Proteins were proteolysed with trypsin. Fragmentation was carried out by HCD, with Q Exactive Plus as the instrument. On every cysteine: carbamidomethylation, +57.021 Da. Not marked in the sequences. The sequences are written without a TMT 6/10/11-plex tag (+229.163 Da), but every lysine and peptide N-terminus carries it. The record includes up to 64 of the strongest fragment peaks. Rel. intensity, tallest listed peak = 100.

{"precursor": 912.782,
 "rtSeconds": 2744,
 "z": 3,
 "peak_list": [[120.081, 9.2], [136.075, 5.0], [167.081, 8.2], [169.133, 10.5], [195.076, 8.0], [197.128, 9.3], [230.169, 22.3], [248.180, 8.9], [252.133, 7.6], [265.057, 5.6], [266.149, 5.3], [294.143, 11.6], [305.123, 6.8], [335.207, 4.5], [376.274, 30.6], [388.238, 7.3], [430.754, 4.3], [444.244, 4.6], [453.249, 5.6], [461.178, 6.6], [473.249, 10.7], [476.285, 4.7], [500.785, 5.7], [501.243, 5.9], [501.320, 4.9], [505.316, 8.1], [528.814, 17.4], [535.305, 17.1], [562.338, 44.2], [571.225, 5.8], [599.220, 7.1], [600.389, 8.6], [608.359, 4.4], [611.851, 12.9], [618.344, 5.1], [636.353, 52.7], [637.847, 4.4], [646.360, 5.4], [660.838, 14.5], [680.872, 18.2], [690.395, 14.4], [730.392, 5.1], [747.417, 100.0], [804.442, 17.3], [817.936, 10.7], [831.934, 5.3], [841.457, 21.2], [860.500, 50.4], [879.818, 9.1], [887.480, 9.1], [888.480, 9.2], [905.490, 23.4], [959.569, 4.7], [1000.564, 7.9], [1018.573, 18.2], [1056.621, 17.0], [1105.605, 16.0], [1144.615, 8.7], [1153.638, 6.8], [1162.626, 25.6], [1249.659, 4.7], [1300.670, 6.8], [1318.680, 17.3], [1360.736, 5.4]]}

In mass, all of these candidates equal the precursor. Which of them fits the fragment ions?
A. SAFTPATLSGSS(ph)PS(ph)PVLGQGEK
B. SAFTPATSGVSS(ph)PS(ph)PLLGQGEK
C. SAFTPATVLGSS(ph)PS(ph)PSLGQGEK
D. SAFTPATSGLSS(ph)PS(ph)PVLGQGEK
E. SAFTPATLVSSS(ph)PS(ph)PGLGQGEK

SAFTPATLSGSS(ph)PS(ph)PVLGQGEK, choice A.

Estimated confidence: 98%
Annotation: y1 = 376.274; y2 = 505.316; y3 = 562.338; y4 = 690.395; y5 = 747.417; y6 = 860.500; y6++ = 430.754; y7 = 959.569; y8 = 1056.621; y8++ = 528.814; y10++ = 660.838; b2 = 388.238; b3 = 535.305; b4 = 636.353; b6 = 804.442; b7 = 905.490; b8 = 1018.573; b9 = 1105.605; b10 = 1162.626; b11 = 1249.659; y5-NH3 = 730.392; y10-H3PO4++ = 611.851; b4-H2O = 618.344; b7-H2O = 887.480; b8-H2O = 1000.564; b10-H2O = 1144.615; b12-H3PO4 = 1318.680; a4 = 608.359; internal PV-CO = 169.133; internal PV = 197.128; internal S(ph)P = 265.057; internal PS(ph)PV = 461.178; imm F = 120.081; cleaved tag = 230.169; b7-H2O 13C = 888.480